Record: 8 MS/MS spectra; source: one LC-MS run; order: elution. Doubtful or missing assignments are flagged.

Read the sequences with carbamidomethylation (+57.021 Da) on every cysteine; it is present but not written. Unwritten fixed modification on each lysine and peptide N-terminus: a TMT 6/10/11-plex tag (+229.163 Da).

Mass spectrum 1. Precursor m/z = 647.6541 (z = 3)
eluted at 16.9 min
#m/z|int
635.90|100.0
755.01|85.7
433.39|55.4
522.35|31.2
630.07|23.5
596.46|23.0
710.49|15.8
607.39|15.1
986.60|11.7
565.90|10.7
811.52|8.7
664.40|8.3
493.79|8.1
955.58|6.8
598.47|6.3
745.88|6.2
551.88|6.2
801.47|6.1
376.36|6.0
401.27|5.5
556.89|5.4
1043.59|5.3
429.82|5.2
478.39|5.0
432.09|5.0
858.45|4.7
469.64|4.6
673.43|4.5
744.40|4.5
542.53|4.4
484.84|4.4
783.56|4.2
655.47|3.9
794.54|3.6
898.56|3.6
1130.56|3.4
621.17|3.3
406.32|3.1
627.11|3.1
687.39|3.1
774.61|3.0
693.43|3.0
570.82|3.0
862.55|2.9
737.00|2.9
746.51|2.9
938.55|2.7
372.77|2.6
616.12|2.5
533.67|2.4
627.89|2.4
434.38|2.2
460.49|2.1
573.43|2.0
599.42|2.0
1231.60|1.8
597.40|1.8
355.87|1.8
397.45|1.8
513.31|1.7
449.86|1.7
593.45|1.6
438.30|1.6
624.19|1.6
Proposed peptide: GS[+27.9949]GGGGGGGGQGSTNYGK (80%)
Observed mass: 1939.940 Da
What each peak is: 755.01 is b16++; 433.39 is y2; 522.35 is b12++; 596.46 is y3; 710.49 is y4; 607.39 is b14-H2O++; 986.60 is b11; 565.90 is b13++; 811.52 is y5; 664.40 is b15-H2O++; 493.79 is b11++; 955.58 is y7; 801.47 is b9; 376.36 is y1; 401.27 is b9++; 1043.59 is b12; 429.82 is b10++; 478.39 is y7++; 858.45 is b10; 673.43 is b15++; 744.40 is b8; 484.84 is b11-H2O++; 794.54 is y5-NH3; 898.56 is y6; 1130.56 is b13; 406.32 is y5++; 687.39 is b7; 693.43 is y4-NH3; 570.82 is y9++; 938.55 is y7-NH3; 434.38 is y2 isotope; 573.43 is b5; 1231.60 is b14; 597.40 is y3 isotope

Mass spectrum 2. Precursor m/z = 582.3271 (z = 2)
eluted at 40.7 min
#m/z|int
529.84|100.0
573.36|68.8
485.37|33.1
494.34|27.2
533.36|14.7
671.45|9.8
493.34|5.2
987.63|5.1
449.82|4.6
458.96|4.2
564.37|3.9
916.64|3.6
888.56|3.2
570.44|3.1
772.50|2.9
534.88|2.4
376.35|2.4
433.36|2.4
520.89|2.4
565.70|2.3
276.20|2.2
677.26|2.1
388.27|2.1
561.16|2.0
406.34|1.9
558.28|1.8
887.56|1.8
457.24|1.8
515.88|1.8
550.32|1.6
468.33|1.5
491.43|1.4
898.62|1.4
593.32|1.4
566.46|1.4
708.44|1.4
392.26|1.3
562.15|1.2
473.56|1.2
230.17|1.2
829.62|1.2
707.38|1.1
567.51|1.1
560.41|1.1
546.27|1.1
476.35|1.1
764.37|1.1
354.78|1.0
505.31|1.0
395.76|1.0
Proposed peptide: QVTITGSAAS (95%)
Formula: C46[13C]4H87N12[15N]O18
Matched intensity: 29%
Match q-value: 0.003
Observed mass: 1162.640 Da
Termini: one end was not made by the enzyme
Order taken from the database: Q1-I4, G6-S7, A9-S10
What each peak is: 573.36 is parent-H2O++; 671.45 is b4; 493.34 is y6; 987.63 is b8; 916.64 is b7; 888.56 is a7; 772.50 is b5

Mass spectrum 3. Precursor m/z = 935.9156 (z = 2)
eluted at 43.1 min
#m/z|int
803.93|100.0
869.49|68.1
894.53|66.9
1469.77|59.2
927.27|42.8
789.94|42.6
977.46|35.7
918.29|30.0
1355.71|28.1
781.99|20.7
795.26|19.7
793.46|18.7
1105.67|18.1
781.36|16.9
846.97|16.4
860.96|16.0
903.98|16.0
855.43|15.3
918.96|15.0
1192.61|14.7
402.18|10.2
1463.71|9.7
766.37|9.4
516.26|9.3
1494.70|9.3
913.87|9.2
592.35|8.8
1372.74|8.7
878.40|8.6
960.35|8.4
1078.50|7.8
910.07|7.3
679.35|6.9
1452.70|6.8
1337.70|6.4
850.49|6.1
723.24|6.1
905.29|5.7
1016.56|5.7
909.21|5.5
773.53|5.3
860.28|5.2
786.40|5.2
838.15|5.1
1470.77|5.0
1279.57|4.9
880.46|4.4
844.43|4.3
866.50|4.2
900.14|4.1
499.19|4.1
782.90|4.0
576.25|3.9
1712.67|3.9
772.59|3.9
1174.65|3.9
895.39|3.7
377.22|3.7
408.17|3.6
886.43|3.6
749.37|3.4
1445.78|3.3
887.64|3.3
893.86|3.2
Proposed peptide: FTNSNTPNSYNHMD (99%)
Formula: C76[13C]4H116N21[15N]O28S
Matched intensity: 62%
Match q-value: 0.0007
Observed mass: 1869.817 Da
Termini: one end was not made by the enzyme
Order taken from the database: T2-N3, S4-N5, S9-Y10
What each peak is: 803.93 is b12++; 869.49 is b13++; 894.53 is b6; 1469.77 is b11; 927.27 is parent-H2O++; 977.46 is y8; 1355.71 is b10; 793.46 is b5; 1105.67 is b8; 1192.61 is b9 or y10; 402.18 is y3; 766.37 is y6; 516.26 is y4; 1494.70 is y13; 592.35 is b3; 960.35 is y8-NH3; 1078.50 is y9; 1452.70 is b11-NH3; 1337.70 is b10-H2O; 1470.77 is b11 isotope; 1279.57 is y11; 880.46 is y7; 866.50 is a6; 499.19 is y4-NH3; 1174.65 is b9-H2O; 895.39 is b6 isotope; 377.22 is b1; 749.37 is y6-NH3

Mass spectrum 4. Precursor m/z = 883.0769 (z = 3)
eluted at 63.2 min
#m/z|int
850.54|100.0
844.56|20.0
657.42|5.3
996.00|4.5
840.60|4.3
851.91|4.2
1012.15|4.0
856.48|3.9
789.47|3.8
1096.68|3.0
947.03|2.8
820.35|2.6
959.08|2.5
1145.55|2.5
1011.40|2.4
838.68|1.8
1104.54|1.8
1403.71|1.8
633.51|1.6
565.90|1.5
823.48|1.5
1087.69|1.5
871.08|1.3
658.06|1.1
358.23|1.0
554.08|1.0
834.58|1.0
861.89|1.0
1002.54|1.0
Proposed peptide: QPSDGMERPSSLMDSS[+79.9663]QEK (60%) or QPSDGMERPSSLMDS[+79.9663]SQEK (35%)
Localization is not certain.
Observed mass: 2646.209 Da
What each peak is (first sequence): 850.54 is parent-H3PO4+++; 657.42 is b4; 996.00 is y15++; 789.47 is y5-H3PO4; 1096.68 is y18-H3PO4++; 947.03 is y15-H3PO4++; 1145.55 is y18++; 1002.54 is y6

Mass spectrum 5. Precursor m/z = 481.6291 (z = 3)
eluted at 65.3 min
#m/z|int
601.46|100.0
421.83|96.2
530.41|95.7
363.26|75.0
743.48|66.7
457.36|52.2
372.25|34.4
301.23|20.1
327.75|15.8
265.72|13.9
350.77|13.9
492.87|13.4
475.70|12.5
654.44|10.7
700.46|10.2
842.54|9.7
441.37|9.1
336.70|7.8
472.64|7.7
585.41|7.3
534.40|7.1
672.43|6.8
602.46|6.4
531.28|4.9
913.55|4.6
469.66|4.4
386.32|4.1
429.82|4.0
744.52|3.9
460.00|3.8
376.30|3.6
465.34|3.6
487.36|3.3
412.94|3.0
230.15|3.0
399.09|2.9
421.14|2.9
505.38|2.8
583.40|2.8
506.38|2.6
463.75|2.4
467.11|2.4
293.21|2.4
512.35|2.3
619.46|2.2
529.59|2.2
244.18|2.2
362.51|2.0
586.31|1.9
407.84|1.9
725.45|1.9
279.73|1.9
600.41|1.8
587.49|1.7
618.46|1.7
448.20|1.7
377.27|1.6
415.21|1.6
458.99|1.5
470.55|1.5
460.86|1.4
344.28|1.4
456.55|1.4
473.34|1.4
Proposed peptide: GGGALSAVAAT[-18.0106]K (90%)
Formula: C58[13C]8H113N15[15N]2O18
Matched intensity: 90%
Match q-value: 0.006
Observed mass: 1441.865 Da
Order taken from the database: G1-G2, G3-L5
What each peak is: 601.46 is y4; 421.83 is b8++; 530.41 is y3; 363.26 is b7-H2O++; 743.48 is b7; 457.36 is b9++; 372.25 is b7++; 301.23 is y4++; 327.75 is b6-H2O++; 265.72 is y3++; 350.77 is y5++; 492.87 is b10++; 475.70 is parent-H2O+++; 654.44 is b6-H2O; 700.46 is y5; 842.54 is b8; 441.37 is y2-H2O; 336.70 is b6++; 585.41 is b5; 534.40 is b11++; 672.43 is b6; 602.46 is y4 isotope; 531.28 is y3 isotope; 913.55 is b9; 386.32 is y6++; 429.82 is y7++; 744.52 is b7 isotope; 376.30 is y1; 583.40 is y4-H2O; 512.35 is y3-H2O; 586.31 is b5 isotope; 344.28 is b2

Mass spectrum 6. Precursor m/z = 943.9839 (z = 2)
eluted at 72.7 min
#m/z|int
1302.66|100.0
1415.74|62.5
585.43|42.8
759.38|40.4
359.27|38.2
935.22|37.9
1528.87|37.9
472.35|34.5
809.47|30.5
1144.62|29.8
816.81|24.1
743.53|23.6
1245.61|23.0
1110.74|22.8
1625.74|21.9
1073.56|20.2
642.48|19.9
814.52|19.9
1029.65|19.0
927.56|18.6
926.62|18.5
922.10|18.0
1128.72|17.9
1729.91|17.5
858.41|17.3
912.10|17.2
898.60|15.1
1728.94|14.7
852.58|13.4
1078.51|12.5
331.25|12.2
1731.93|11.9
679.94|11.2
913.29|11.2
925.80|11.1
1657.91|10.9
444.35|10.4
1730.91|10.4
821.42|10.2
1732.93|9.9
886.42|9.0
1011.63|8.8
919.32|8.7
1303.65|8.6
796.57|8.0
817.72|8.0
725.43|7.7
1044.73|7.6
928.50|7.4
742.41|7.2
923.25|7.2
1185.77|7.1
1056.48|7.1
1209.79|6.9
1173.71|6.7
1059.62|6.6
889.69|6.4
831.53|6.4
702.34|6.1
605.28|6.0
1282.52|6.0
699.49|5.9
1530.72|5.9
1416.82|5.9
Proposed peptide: EILGTAQSVGCNVD[-18.0106]GR (80%)
Observed mass: 1885.953 Da
What each peak is: 1302.66 is y13; 1415.74 is y14; 585.43 is b3; 759.38 is y7; 359.27 is b1; 935.22 is parent-H2O++; 1528.87 is y15; 472.35 is b2; 1144.62 is y11; 743.53 is b5; 1245.61 is y12; 1110.74 is b9-H2O; 1073.56 is y10; 642.48 is b4; 814.52 is b6; 1029.65 is b8; 927.56 is y9-H2O; 1128.72 is b9; 858.41 is y8; 331.25 is a1; 444.35 is a2; 1011.63 is b8-H2O; 1303.65 is y13 isotope; 796.57 is b6-H2O; 725.43 is b5-H2O; 742.41 is y7-NH3; 1185.77 is b10; 1056.48 is y10-NH3; 702.34 is y6; 699.49 is y14-H2O++; 1416.82 is y14 isotope

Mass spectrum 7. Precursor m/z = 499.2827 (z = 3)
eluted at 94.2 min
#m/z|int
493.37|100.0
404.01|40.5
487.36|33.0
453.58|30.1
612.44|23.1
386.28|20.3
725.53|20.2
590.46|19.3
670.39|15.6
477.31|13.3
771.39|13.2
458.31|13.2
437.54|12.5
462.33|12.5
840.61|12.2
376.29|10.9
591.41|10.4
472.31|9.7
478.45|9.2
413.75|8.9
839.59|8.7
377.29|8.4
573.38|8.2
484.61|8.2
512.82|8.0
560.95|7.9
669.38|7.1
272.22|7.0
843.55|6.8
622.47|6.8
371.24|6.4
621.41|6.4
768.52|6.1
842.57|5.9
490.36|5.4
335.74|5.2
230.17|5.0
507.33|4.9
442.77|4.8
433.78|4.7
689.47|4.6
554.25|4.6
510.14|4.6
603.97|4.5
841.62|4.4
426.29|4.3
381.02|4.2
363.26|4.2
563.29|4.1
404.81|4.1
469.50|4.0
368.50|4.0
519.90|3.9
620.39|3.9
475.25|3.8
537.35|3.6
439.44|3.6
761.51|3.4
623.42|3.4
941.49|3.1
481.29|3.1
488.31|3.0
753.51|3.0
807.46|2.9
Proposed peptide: DIPGLTD[-18.0106]TTVPR (85%)
Formula: C63[13C]4H111N16[15N]O21
Matched intensity: 49%
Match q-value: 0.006
Observed mass: 1494.826 Da
Order taken from the database: D1-I2, P11-R12
What each peak is: 493.37 is parent-H2O+++; 453.58 is b7-H2O++; 612.44 is b4; 386.28 is y7++; 725.53 is b5; 670.39 is y6; 771.39 is y7; 458.31 is b2; 462.33 is b7++ or y9-H2O++; 472.31 is y4; 413.75 is b6++; 573.38 is y5; 512.82 is b8++; 272.22 is y2; 371.24 is y3; 335.74 is y6++; 442.77 is y8++; 563.29 is b9++; 519.90 is y10++; 537.35 is b3-H2O; 941.49 is y9

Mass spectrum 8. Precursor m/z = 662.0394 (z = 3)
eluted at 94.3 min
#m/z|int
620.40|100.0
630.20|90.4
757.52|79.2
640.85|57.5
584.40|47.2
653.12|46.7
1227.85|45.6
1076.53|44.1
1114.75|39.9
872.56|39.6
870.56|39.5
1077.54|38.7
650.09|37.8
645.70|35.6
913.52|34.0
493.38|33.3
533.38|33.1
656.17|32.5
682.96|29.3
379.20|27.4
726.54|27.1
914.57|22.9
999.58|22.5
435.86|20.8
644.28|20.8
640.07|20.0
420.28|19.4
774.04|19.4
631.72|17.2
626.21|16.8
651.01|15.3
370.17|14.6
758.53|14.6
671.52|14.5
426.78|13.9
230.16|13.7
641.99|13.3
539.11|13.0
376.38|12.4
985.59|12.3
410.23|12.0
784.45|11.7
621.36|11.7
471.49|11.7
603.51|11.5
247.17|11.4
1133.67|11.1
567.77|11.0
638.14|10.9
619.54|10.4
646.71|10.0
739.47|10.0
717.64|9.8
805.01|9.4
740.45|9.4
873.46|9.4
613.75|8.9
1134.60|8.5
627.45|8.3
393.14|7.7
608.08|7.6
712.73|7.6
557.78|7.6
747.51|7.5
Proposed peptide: QLISSNLELHSLSTGR (99%)
Formula: C82[13C]4H147N24[15N]O28
Matched intensity: 49%
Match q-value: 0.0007
Observed mass: 1983.096 Da
Termini: one end was not made by the enzyme
Order taken from the database: Q1-L2, S5-N6, S13-R16
What each peak is: 620.40 is y6; 757.52 is y7 or y14++; 584.40 is b3; 1227.85 is b9; 1114.75 is b8; 872.56 is b6; 870.56 is y8; 493.38 is b7++; 533.38 is y5; 656.17 is parent-H2O+++; 682.96 is b10++; 726.54 is b11++; 999.58 is y9; 435.86 is y8++; 420.28 is y4; 774.04 is b12-H2O++; 671.52 is b4; 426.78 is y8-H2O++; 985.59 is b7; 621.36 is y6 isotope; 471.49 is b2; 739.47 is y7-H2O; 717.64 is b11-H2O++; 805.01 is y15-H2O++; 873.46 is b6 isotope; 557.78 is b8++

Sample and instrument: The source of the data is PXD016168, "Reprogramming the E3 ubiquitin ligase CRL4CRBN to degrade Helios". The sample comes from Homo sapiens. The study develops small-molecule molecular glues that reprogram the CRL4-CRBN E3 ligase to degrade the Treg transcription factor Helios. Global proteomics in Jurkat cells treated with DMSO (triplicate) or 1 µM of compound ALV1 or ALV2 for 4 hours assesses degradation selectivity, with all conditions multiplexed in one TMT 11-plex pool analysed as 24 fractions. Recorded for this sample: run type: fraction series; strain: Jurkat; material: cells; health: T-cell acute lymphoblastic leukemia cell line; time: 4 hours; tmt channels: vehicle (DMSO) x3, ALV1 1 µM, ALV2 1 µM; fraction: 16. The proteins had been digested by trypsin. Fragmentation: CID; instrument: Orbitrap Fusion Lumos. Fragments were measured at unit resolution, so match them within 0.5 m/z.